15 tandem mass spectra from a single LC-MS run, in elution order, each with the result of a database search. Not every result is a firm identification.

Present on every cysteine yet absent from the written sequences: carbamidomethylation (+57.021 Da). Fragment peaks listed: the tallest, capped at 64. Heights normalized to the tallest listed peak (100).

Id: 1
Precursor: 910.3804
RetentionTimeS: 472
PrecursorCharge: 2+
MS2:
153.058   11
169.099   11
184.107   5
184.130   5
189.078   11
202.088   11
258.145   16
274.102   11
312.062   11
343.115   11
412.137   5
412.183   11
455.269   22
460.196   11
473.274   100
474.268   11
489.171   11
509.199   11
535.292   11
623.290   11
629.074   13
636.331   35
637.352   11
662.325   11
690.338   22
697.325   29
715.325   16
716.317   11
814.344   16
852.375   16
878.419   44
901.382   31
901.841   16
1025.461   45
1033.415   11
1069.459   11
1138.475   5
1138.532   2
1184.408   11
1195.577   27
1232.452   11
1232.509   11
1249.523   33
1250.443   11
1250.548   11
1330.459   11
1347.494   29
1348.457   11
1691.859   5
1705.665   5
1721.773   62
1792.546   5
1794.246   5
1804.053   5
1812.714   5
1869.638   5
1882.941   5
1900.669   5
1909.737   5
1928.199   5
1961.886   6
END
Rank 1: SGES(ph)PSGLM(ox)NQYPTQK
Confidence in the match: 90%
Matched intensity: 49%; Backbone bonds with an ion: 7 of 15; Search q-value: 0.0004; Measured neutral mass: 1818.746 Da
Assigned peaks:
473.274  y4
1025.461  y8
878.419  y7
636.331  y5
1249.523  b12-H3PO4
901.382  prec-H2O++
697.325  b8-H3PO4
1347.494  b12
1195.577  y10
455.269  y4-H2O
690.338  y12++
258.145  y2-NH3
274.102  b3
1184.408  b11
1330.459  b12-NH3

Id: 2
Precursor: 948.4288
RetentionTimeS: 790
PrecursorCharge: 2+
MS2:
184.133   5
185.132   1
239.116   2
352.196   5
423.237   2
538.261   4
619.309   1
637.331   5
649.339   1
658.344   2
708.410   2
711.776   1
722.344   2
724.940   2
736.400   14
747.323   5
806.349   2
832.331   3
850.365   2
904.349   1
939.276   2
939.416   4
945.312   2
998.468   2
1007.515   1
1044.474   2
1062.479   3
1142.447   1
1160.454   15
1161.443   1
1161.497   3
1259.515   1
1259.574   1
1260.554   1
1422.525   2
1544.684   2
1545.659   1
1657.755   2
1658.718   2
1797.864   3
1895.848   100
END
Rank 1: THLADVVPSSS(ph)PTTM(ox)EK
Confidence in the match: 95%
Matched intensity: 80%; Backbone bonds with an ion: 8 of 16; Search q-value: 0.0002; Measured neutral mass: 1894.843 Da
Assigned peaks:
1895.848  prec
1160.454  y10
736.400  b7
637.331  b6
352.196  b3
538.261  b5
939.416  prec-H2O++
1062.479  y10-H3PO4
239.116  b2
722.344  y6
1544.684  y14
658.344  y6-CH4SO
1657.755  y15
708.410  a7
423.237  b4
619.309  b6-H2O
1007.515  b10
1142.447  y10-H2O
1259.515  y11

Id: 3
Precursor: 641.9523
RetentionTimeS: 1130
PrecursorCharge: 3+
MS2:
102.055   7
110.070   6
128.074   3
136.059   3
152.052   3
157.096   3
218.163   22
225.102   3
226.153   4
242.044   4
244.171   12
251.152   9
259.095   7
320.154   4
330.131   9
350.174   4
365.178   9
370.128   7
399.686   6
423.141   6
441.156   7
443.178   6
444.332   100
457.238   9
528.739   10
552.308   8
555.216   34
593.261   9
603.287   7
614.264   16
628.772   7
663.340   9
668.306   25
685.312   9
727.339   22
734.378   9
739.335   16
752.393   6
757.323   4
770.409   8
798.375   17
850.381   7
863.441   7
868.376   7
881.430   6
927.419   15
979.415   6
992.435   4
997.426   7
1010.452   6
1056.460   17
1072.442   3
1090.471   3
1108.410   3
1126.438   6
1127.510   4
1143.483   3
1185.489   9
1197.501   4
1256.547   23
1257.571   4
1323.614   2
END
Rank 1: LHSEM(ox)IAEEEAIGSS(ph)PK
Confidence in the match: 95%
Alternative assignments: LHSEM(ox)IAEEEAIGS(ph)SPK, 5%
Matched intensity: 54%; Backbone bonds with an ion: 9 of 16; Organism: Arabidopsis thaliana; Measured neutral mass: 1922.835 Da
Assigned peaks, assuming the first:
555.216  y5
668.306  y6
1256.547  b11
727.339  b6
1056.460  b9
798.375  b7
614.264  b5
739.335  y7
927.419  b8
528.739  b9++
685.312  b12++
663.340  b6-CH4SO
251.152  b2
457.238  y5-H3PO4
593.261  b10++
734.378  b7-CH4SO
1185.489  b10
770.409  y8-H3PO4
868.376  y8
102.055  imm E
628.772  b11++
850.381  y8-H2O
997.426  y9
110.070  imm H
399.686  b7++
979.415  y9-H2O
226.153  y2-H2O
1197.501  y11
157.096  y3-H3PO4++

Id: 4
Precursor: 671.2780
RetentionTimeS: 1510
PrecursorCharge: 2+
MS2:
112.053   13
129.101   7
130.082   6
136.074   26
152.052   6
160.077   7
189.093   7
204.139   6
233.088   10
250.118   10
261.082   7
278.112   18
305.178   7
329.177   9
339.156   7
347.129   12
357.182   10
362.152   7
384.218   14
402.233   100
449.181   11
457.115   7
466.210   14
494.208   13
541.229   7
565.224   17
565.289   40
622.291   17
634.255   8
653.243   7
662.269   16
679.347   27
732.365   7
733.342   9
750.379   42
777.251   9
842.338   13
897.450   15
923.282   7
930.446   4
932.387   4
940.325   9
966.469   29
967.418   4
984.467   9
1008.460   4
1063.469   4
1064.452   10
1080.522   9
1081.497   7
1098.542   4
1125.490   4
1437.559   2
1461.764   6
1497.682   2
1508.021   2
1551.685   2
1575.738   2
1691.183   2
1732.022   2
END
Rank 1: YNS(ph)FANYPTGK
Confidence in the match: 99%
Matched intensity: 67%; Backbone bonds with an ion: 7 of 10; Measured neutral mass: 1340.541 Da
Assigned peaks:
402.233  y4
750.379  y7
565.289  y5
966.469  y9-H3PO4
679.347  y6
136.074  imm Y
278.112  b2
622.291  prec-H3PO4++
662.269  prec-H2O++
897.450  y8
384.218  y4-H2O
494.208  b4-H3PO4
842.338  b7-H3PO4
347.129  b3-H3PO4
250.118  a2
1064.452  y9
777.251  b6
733.342  y7-NH3
940.325  b7
1080.522  y10-H3PO4
129.101  y1-H2O
305.178  y3
732.365  y7-H2O
923.282  b7-NH3

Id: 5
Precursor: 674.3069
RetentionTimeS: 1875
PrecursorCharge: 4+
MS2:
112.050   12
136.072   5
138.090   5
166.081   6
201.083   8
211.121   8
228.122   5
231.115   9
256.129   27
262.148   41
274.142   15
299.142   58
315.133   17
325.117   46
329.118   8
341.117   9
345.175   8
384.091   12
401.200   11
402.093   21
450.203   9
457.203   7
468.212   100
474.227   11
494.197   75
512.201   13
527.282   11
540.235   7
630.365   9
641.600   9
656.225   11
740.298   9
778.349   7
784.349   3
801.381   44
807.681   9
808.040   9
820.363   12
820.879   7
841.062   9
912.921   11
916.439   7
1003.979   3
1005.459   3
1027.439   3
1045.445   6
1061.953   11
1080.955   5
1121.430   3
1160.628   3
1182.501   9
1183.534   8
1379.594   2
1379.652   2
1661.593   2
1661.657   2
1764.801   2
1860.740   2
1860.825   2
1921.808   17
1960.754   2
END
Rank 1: SSVAEVTVPSS(ph)PYKHEDPTEPDSR
Confidence in the match: 75%
Alternative assignments: SSVAEVTVPSSPY(ph)KHEDPTEPDSR, 10%
Measured neutral mass: 2693.198 Da
Assigned peaks, assuming the first:
801.381  y7
262.148  y2
256.129  b3-H2O
1921.808  y16
274.142  b3
820.363  y14-H3PO4++
474.227  b5
807.681  y21+++
1182.501  y10
740.298  int PSS(ph)PYK
345.175  b4
457.203  y4-NH3
540.235  int PTEPD
1045.445  y9
1027.439  y9-H2O
784.349  y7-NH3

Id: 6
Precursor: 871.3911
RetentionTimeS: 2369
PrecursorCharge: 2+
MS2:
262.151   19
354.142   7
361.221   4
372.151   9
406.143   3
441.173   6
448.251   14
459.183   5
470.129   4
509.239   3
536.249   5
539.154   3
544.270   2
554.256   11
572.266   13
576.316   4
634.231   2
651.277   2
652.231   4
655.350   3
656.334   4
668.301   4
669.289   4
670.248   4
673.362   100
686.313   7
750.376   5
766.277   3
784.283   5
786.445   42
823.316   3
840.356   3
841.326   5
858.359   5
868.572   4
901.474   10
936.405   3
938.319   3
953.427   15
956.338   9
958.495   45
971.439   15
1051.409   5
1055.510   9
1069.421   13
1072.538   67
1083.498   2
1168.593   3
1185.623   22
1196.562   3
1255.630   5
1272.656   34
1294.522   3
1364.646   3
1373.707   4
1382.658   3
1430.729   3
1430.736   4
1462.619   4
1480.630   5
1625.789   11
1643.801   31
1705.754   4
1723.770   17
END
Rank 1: SGS(ph)GTSLNGDLPQSVSR
Confidence in the match: 95%
Matched intensity: 77%; Backbone bonds with an ion: 13 of 16; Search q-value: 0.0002; Measured neutral mass: 1740.768 Da
Assigned peaks:
673.362  y6
1072.538  y10
958.495  y9
786.445  y7
1272.656  y12
1185.623  y11
262.151  y2
971.439  b11-H3PO4
448.251  y4
572.266  b7-H3PO4
1069.421  b11
901.474  y8
372.151  b5-H3PO4
956.338  b10
1055.510  y10-NH3
686.313  b8-H3PO4
784.283  b8
1255.630  y12-NH3
459.183  b6-H3PO4
858.359  b10-H3PO4
750.376  y15-H3PO4++
1480.630  b15
1051.409  b11-H2O
652.231  b7-H2O
1373.707  y13
361.221  y3
1462.619  b15-H2O
470.129  b5
576.316  y5
656.334  y6-NH3
670.248  b7
539.154  b6-H2O
1382.658  b15-H3PO4
655.350  y6-H2O
1168.593  y11-NH3
766.277  b8-H2O
1196.562  b13-H3PO4
1294.522  b13
938.319  b10-H2O
1430.729  y14

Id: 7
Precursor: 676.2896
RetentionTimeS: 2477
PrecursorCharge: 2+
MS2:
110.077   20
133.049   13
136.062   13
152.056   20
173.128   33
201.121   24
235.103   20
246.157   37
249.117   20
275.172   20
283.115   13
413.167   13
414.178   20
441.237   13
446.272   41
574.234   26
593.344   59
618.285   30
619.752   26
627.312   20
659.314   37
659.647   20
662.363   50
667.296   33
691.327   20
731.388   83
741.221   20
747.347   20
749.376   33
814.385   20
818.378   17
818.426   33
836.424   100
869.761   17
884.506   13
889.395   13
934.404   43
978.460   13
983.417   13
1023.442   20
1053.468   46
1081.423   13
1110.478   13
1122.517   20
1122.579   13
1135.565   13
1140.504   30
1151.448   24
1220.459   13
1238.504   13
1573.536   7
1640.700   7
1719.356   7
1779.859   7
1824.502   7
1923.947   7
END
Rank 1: LSGCSSS(ph)FSLAR
Confidence in the match: 90%
Matched intensity: 48%; Backbone bonds with an ion: 6 of 11; Measured neutral mass: 1350.565 Da
Assigned peaks:
836.424  y8-H3PO4
593.344  y5
662.363  y6-H3PO4
1053.468  y10-H3PO4
934.404  y8
446.272  y4
246.157  y2
667.296  prec-H2O++
173.128  a2
1140.504  y11-H3PO4
574.234  b6-H2O
619.752  y11++
201.121  b2
1151.448  y10
627.312  prec-H3PO4++
741.221  b7-H2O
1220.459  y11-H2O
1238.504  y11

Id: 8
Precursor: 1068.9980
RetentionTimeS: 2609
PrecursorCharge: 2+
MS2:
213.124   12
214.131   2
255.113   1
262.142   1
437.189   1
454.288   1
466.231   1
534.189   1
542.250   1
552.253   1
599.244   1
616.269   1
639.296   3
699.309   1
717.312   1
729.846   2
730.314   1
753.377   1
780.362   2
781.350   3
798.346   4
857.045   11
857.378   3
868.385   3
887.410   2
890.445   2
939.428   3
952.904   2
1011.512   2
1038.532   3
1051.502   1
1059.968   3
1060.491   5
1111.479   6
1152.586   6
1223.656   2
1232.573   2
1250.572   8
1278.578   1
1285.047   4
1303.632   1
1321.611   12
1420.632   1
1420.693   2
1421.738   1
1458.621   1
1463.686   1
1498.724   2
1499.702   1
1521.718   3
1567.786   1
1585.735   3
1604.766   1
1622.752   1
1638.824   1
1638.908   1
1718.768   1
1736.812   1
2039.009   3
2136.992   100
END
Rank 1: NGTQNTTVAPDGLTQSPS(ph)LR
Confidence in the match: 85%
Matched intensity: 65%; Backbone bonds with an ion: 9 of 19; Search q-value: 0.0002; Organism: Arabidopsis thaliana; Measured neutral mass: 2135.981 Da
Assigned peaks:
2136.992  prec
1321.611  y12
1250.572  y11
1152.586  y11-H3PO4
1060.491  prec-NH3++
1585.735  b16
639.296  y5
868.385  y7
1521.718  y14
887.410  b9
1498.724  b15
1223.656  y12-H3PO4
1232.573  y11-H2O
1420.693  y13
255.113  b3-H2O
437.189  y3-H2O
552.253  y4
599.244  b6-NH3
616.269  b6
699.309  b7-H2O
717.312  b7
1604.766  y15-H2O
1622.752  y15
1638.824  y16-H3PO4
1736.812  y16

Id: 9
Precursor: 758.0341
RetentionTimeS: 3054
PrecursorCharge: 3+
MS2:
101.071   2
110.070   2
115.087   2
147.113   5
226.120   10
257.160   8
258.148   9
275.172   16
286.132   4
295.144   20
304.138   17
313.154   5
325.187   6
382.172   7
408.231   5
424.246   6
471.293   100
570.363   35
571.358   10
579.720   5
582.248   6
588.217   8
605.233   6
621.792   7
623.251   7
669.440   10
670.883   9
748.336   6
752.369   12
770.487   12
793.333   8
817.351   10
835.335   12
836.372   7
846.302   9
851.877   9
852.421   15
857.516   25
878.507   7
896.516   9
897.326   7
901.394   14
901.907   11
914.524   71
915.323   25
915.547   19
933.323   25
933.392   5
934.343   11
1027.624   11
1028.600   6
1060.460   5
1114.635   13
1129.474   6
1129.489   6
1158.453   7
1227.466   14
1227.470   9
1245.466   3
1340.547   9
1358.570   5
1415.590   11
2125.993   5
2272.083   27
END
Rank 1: S(ph)PHSVEESPQSLGSTVVPVQK
Confidence in the match: 85%
Alternative assignments: SPHS(ph)VEESPQSLGSTVVPVQK, 10%
Matched intensity: 78%; Backbone bonds with an ion: 13 of 20; Measured neutral mass: 2271.080 Da
Assigned peaks, assuming the first:
471.293  y4
914.524  y9
570.363  y5
2272.083  prec
933.323  b8
915.323  b8-H2O
857.516  y8
295.144  int SPQ-H2O
304.138  b3-H3PO4
275.172  y2
852.421  b17-H3PO4++
1227.466  b11-H2O
901.394  b17++
1114.635  y11
752.369  prec-NH3+++
770.487  y7
1027.624  y10
1415.590  b13
669.440  y6
226.120  int PQ
896.516  y9-H2O
851.877  b16++
1340.547  b12-H2O
258.148  y2-NH3
846.302  b7
257.160  y2-H2O
588.217  b5
793.333  b15-H2O++
1158.453  b10
623.251  b11++
748.336  b7-H3PO4
325.187  int PVQ
147.113  y1
313.154  int SPQ
579.720  b10++
1060.460  b10-H3PO4
1358.570  b12
2125.993  b20
1245.466  b11
101.071  imm Q
110.070  imm H

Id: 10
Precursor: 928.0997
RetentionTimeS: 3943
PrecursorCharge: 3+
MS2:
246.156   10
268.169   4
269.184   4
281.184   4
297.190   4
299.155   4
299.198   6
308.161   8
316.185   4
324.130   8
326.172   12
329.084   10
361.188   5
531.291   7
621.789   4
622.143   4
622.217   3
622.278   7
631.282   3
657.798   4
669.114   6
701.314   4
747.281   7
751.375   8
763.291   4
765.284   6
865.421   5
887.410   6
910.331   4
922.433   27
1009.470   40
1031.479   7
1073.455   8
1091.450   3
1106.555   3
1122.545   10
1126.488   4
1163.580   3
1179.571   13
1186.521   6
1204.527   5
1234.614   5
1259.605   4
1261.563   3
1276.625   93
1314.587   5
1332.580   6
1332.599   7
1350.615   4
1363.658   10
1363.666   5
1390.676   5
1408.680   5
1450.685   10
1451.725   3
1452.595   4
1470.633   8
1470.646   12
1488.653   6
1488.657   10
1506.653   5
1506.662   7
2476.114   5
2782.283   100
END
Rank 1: EGAS(ph)PSRPASALGASSPGISGNGYGLDAR
Confidence in the match: 95%
Matched intensity: 73%; Backbone bonds with an ion: 16 of 28; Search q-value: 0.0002; Measured neutral mass: 2781.277 Da
Assigned peaks:
2782.283  prec
1276.625  y13
1009.470  y10
922.433  y9
1179.571  y12
1450.685  y15
1363.658  y14
246.156  y2
1122.545  y11
1073.455  b11-H2O
751.375  y7
531.291  y5
1332.599  b14
622.278  b13-H2O++
1506.662  b16
747.281  b7-H2O
1488.653  b16-H2O
1186.521  b12-H2O
765.284  b7
887.410  b19++
1314.587  b14-H2O
361.188  y3
1204.527  b12
1234.614  b14-H3PO4
1408.680  b16-H3PO4
865.421  y8
1259.605  y13-NH3
657.798  b14-H2O++
1126.488  b24++
701.314  b15-H2O++
1106.555  b12-H3PO4
631.282  b13++
1163.580  b13-H3PO4
1261.563  b13
1091.450  b11

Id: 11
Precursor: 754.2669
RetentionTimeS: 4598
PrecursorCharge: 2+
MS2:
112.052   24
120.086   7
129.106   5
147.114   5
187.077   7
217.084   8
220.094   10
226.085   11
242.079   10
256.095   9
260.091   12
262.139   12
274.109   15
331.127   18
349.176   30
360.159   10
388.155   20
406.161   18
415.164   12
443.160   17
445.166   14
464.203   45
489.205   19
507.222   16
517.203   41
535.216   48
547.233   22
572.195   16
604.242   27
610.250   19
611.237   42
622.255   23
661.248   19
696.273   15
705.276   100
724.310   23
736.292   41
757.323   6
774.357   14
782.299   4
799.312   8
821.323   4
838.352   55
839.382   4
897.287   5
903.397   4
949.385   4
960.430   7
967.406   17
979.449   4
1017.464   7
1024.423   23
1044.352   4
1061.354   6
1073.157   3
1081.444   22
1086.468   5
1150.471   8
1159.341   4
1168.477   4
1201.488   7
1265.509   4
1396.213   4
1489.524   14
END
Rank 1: SGDS(ph)GGENLM(ox)DSDK
Confidence in the match: 75%
Alternative assignments: S(ph)GDSGGENLM(ox)DSDK, 20%
Measured neutral mass: 1506.519 Da
Assigned peaks, assuming the first:
705.276  prec-H3PO4++
838.352  y7
464.203  y4
611.237  y5
349.176  y3
724.310  y6
1024.423  y9
547.233  y5-CH4SO
1081.444  y10
443.160  b6-H3PO4
967.406  y8
572.195  b7-H3PO4
262.139  y2
260.091  b3
242.079  b3-H2O
799.312  b9-H3PO4
1150.471  y11-H3PO4
960.430  y9-CH4SO
897.287  b9
147.114  y1
1265.509  y12-H3PO4
821.323  y7-NH3
949.385  y8-H2O
1044.352  b10
1159.341  b11

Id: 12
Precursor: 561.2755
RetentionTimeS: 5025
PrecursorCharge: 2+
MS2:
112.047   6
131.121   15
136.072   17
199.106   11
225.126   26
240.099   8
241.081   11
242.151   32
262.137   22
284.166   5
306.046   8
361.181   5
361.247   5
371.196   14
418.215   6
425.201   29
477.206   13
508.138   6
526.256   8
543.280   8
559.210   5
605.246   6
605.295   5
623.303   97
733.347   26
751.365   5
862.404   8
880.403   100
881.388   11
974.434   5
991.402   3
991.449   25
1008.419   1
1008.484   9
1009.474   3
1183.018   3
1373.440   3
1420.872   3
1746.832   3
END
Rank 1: LQEQPTYDK
Confidence in the match: 99%
Matched intensity: 69%; Backbone bonds with an ion: 6 of 8; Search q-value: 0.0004; Measured neutral mass: 1120.536 Da
Assigned peaks:
880.403  y7
623.303  y5
242.151  b2
425.201  y3
733.347  y6-H2O
225.126  b2-NH3
991.449  y8-NH3
262.137  y2
371.196  b3
862.404  y7-H2O
526.256  y4
605.295  y5-H2O
751.365  y6

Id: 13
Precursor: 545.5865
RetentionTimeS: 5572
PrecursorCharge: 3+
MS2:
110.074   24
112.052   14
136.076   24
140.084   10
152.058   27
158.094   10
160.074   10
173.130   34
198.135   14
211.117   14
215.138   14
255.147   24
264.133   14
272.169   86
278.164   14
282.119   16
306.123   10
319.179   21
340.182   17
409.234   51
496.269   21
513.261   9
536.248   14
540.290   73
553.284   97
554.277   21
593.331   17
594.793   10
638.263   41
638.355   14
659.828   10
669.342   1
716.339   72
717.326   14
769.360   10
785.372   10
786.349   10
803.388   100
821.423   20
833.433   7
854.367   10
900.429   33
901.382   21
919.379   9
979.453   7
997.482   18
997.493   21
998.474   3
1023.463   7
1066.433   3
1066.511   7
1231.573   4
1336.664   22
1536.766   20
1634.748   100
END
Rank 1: SLNRS(ph)PPSYGSHPR
Confidence in the match: 80%
Alternative assignments: S(ph)LNRSPPSYGSHPR, 20%
Measured neutral mass: 1633.738 Da
Assigned peaks, assuming the first:
1634.748  prec
803.388  y7
553.284  y5
272.169  y2
540.290  b5-H3PO4
716.339  y6
409.234  y3
638.263  b5
173.130  a2
900.429  y8
110.074  imm H
136.076  imm Y
255.147  y2-NH3
1336.664  y12-H3PO4
319.179  b6-H3PO4++
496.269  y4
901.382  b8-H2O
821.423  b8-H3PO4
997.482  y9
282.119  int GSH
536.248  y5-NH3
786.349  y7-NH3
158.094  y1-NH3
785.372  y7-H2O
1066.511  y10-H3PO4

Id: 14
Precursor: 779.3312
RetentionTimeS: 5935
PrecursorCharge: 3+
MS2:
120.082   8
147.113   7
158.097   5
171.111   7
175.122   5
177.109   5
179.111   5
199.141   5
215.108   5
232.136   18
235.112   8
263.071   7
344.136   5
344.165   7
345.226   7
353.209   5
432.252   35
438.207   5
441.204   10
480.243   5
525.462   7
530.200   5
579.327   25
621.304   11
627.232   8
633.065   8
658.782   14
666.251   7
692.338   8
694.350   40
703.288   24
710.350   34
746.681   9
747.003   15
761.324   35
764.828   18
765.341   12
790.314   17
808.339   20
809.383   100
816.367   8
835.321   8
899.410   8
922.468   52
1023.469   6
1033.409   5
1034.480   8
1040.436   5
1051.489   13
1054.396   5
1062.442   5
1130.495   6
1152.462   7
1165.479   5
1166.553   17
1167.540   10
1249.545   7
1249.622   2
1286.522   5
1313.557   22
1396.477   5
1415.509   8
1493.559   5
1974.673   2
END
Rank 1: ASVNS(ph)PTASQM(ox)DELDDFSIGR
Confidence in the match: 80%
Alternative assignments: AS(ph)VNSPTASQM(ox)DELDDFSIGR, 15%
Measured neutral mass: 2334.972 Da
Assigned peaks, assuming the first:
809.383  y7
922.468  y8
694.350  y6
432.252  y4
710.350  b8-H3PO4
579.327  y5
1313.557  y11
808.339  b8
764.828  y13++
232.136  y2
790.314  b8-H2O
1166.553  y10
1051.489  y9
441.204  b5-H3PO4
746.681  prec-H3PO4+++
120.082  imm F
899.410  y16++
1034.480  y9-NH3
345.226  y3
263.071  int M(ox)D
1152.462  b11-H2O
175.122  y1

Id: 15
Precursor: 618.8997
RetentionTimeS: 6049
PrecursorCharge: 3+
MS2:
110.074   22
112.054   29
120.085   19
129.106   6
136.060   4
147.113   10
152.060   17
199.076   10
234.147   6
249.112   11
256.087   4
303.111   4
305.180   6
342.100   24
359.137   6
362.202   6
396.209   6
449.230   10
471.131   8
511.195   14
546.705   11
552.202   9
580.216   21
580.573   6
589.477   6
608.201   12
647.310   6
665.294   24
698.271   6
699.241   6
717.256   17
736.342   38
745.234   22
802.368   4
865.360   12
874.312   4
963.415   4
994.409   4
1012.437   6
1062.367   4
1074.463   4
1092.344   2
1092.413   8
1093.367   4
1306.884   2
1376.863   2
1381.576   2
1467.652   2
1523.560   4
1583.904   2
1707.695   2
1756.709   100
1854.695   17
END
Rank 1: (ac)-S(ph)DDEHHFEASESGASK
Confidence in the match: 99%
Matched intensity: 28%; Backbone bonds with an ion: 6 of 15; Measured neutral mass: 1853.677 Da
Assigned peaks:
736.342  y8
110.074  imm H
511.195  b8-H3PO4++
608.201  b5-H3PO4
546.705  b9-H3PO4++
147.113  y1
449.230  y5
471.131  b4-H3PO4
1092.413  b9-H3PO4
305.180  y3
234.147  y2
362.202  y4
647.310  y7-H2O
698.271  b12-H3PO4++
1523.560  b14-H3PO4

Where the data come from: The analysed material came from Arabidopsis thaliana. Proteins were proteolysed with trypsin. Mass spectrometer: TripleTOF 5600.